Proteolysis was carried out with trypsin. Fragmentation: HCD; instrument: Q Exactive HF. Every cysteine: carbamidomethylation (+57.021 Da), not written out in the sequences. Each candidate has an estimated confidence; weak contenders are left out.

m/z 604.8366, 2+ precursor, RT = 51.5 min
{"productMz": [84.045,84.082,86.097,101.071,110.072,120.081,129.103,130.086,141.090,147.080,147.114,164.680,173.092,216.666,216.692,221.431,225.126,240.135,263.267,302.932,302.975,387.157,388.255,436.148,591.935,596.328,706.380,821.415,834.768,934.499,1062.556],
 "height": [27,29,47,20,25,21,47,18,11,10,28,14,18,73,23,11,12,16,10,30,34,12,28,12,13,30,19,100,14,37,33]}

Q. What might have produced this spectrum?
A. [-17.0265]-QIREPVDLQK
Confidence in the match: 98%

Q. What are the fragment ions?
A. 147.114 -> y1; 388.255 -> y3; 225.126 -> b2; 821.415 -> b7; 934.499 -> b8; 1062.556 -> b9; 129.103 -> y1-H2O; 130.086 -> y1-NH3; 84.045 -> a1; 596.328 -> precursor-NH3^2; 84.082 -> K-NH3 immonium; 86.097 -> L/I immonium; 101.071 -> Q immonium

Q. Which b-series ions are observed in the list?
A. b2, b7, b8 and b9.